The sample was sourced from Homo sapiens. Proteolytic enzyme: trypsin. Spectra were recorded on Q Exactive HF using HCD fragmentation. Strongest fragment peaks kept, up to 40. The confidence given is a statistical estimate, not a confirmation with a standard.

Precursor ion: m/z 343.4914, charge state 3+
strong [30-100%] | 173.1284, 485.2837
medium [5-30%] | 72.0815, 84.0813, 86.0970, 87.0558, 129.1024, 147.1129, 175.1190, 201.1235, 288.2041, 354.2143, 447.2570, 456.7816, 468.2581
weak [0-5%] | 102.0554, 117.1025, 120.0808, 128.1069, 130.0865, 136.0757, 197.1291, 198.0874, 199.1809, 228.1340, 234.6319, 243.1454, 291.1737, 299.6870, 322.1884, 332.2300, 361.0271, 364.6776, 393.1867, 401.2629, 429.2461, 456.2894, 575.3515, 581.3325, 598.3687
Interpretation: GGEGPGHDFR, 90%
PTMs: none
Cleavages seen: 4 of 9
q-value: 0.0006
Protein: RNA-binding protein 6 (RBM6, P78332)
Position in protein: 87-96
Taxon: Homo sapiens
Residues whose order the peaks leave open: G1-E3, P5-D8
Fragment ions:
175.12 → y1
322.19 → y2
364.68 → y6²⁺
393.19 → y7²⁺
87.06 → a2
102.06 → imm(E)
120.08 → imm(F)